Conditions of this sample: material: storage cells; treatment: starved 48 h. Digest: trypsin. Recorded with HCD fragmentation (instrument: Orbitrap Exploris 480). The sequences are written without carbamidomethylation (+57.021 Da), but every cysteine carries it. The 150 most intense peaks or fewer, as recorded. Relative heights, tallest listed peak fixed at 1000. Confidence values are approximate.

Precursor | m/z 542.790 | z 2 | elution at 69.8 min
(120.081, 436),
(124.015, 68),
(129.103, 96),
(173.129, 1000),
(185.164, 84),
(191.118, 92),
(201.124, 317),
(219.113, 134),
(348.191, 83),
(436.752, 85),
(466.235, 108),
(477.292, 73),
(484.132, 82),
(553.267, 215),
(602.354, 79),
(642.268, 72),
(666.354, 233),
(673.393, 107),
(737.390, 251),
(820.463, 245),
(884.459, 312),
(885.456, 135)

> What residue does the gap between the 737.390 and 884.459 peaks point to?
Between the peaks lies a gap of 147.069, matching phenylalanine (F), for which the residue mass is 147.068.

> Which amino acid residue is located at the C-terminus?
K, lysine.

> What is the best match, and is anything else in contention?
  SIFALSTM[Oxidation]AK | 99%

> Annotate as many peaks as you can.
[(466.235, "y4"), (553.267, "y5"), (666.354, "y6"), (737.390, "y7"), (884.459, "y8"), (201.124, "b2"), (348.191, "b3"), (129.103, "y1-H2O"), (602.354, "y6-CH4SO"), (673.393, "y7-CH4SO"), (820.463, "y8-CH4SO"), (173.129, "a2"), (191.118, "internal-FA-CO"), (219.113, "internal-FA"), (120.081, "imm. F"), (885.456, "y8 iso1")]

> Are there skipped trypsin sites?
None were missed.

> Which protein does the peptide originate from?
L-lactate dehydrogenase (BV898_16669, A0A9X6NKL7, Hypsibius exemplaris), residues 275 to 284.

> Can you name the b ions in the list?
b2 and b3.